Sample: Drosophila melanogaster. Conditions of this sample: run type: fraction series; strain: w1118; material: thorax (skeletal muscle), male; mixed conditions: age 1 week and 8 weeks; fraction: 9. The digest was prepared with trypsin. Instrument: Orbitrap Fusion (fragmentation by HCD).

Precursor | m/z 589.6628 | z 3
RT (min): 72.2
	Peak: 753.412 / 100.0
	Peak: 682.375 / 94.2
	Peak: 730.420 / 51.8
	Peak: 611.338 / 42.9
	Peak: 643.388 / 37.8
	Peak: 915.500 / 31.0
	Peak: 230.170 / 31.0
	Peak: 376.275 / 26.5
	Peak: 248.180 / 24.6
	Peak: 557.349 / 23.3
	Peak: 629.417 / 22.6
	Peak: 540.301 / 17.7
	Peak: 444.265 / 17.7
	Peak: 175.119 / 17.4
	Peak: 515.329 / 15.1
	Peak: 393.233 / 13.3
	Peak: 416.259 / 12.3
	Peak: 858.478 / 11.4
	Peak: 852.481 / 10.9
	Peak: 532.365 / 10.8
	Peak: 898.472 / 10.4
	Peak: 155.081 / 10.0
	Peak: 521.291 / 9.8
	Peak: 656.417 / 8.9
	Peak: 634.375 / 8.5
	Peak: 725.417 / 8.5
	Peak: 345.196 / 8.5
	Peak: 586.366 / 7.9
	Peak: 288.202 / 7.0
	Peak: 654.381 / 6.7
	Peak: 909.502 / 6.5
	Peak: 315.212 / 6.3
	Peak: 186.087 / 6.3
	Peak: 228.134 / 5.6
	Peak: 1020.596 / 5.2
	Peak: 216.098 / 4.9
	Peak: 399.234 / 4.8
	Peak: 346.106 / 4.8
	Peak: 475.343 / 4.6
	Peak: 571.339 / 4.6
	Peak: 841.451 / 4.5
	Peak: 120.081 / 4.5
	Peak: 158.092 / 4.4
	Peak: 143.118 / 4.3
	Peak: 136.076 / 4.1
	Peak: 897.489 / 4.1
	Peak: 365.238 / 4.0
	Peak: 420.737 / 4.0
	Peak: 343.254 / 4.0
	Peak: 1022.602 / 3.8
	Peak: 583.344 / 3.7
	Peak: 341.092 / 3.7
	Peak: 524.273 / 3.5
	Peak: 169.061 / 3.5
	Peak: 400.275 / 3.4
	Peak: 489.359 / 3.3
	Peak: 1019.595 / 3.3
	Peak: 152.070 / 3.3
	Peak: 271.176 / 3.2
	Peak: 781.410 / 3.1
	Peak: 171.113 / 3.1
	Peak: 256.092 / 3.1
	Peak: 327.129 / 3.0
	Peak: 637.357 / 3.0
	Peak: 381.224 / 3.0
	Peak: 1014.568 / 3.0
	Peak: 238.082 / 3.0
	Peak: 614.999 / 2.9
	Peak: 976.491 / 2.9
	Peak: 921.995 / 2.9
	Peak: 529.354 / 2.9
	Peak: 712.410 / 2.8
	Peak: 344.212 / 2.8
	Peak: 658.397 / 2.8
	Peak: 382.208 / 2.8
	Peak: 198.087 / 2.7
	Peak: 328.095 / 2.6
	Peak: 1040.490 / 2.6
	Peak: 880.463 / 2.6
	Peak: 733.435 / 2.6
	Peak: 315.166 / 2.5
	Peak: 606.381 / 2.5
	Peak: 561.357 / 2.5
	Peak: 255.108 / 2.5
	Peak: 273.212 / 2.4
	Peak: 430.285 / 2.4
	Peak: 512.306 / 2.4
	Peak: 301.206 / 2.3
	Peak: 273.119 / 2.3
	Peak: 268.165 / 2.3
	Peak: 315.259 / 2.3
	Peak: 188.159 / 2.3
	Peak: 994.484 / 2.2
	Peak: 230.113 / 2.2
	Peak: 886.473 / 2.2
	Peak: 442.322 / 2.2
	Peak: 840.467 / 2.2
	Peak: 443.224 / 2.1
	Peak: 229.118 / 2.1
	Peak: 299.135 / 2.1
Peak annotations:
| m/z | ion |
|---|---|
| 120.081 | F immonium |
| 136.076 | Y immonium |
| 143.118 | internal AV-CO |
| 158.092 | y1-NH3 |
| 171.113 | internal AV |
| 175.119 | y1 |
| 186.087 | internal GQ |
| 198.087 | internal QS-H2O |
| 216.098 | internal QS |
| 228.134 | internal VQ |
| 230.170 | intact tag |
| 255.108 | internal GQS-H2O |
| 271.176 | y2-NH3 |
| 273.119 | internal GQS |
| 288.202 | y2 |
| 315.166 | internal SGAV |
| 365.238 | a1 |
| 393.233 | b1 |
| 399.234 | y3-NH3 |
| 416.259 | y3 |
| 420.737 | y8-H2O^2+ |
| 512.306 | a2 |
| 515.329 | y4 |
| 540.301 | b2 |
| 583.344 | a3 |
| 586.366 | y5 |
| 611.338 | b3 |
| 643.388 | y6 |
| 654.381 | a4 |
| 682.375 | b4 |
| 712.410 | y7-H2O |
| 725.417 | a5 |
| 730.420 | y7 |
| 753.412 | b5 |
| 840.467 | y8-H2O |
| 841.451 | y8-NH3 |
| 852.481 | b6 |
| 858.478 | y8 |
| 897.489 | y9-H2O |
| 898.472 | y9-NH3 |
| 909.502 | b7 |
| 915.500 | y9 |
| 1014.568 | y10 |
Plausible peptides:
#1 (+229.16)-YFAAAVGQSGAVQIR, 0.99
Modified residues: a TMT 6/10/11-plex tag on the N-terminus; Calculated monoisotopic mass: 1765.9678 Da; Mass error: -0.7 ppm; Intensity explained: 67%; Bond coverage: 14 of 14; Protein match: RH02475p (Dmel\CG9394, Q9W2L6); Residues: 117-131; Protein's organism: Drosophila melanogaster; Neutral mass: 1765.967 Da